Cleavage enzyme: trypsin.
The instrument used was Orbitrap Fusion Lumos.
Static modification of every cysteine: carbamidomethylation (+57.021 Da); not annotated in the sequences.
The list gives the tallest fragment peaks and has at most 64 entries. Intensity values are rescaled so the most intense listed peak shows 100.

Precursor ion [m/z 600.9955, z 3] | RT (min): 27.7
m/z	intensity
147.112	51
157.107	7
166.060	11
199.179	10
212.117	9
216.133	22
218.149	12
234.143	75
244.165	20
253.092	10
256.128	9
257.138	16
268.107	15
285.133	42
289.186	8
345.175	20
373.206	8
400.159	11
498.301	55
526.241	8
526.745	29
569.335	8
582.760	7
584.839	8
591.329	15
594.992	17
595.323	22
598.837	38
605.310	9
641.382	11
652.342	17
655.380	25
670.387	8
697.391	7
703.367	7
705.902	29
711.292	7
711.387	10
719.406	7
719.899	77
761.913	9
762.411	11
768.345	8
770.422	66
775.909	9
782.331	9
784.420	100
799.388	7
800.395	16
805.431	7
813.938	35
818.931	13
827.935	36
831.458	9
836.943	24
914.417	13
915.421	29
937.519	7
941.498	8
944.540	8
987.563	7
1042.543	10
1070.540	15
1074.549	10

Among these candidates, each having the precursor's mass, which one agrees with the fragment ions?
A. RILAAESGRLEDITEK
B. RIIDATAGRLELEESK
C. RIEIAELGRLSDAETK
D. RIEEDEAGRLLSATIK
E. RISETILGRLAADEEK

Answer: B
Ion matches (b and y): 4 for A, 12 for B, 2 for C, 2 for D and 3 for E.

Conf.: very high, 99%
Assigned peaks: 147.112: y1; 216.133: y2-H2O; 234.143: y2; 345.175: y3-H2O; 498.301: b4; 569.335: b5; 594.992: prec-H2O+++; 595.323: prec-NH3+++; 598.837: b11++; 605.310: y5; 652.342: y12++; 655.380: b12++; 670.387: b6; 711.387: b13-NH3++; 719.899: b13++; 775.909: b14-NH3++; 784.420: b14++; 813.938: y15-H2O++; 818.931: b15-H2O++; 827.935: b15++; 937.519: b9-NH3; 1042.543: y9-H2O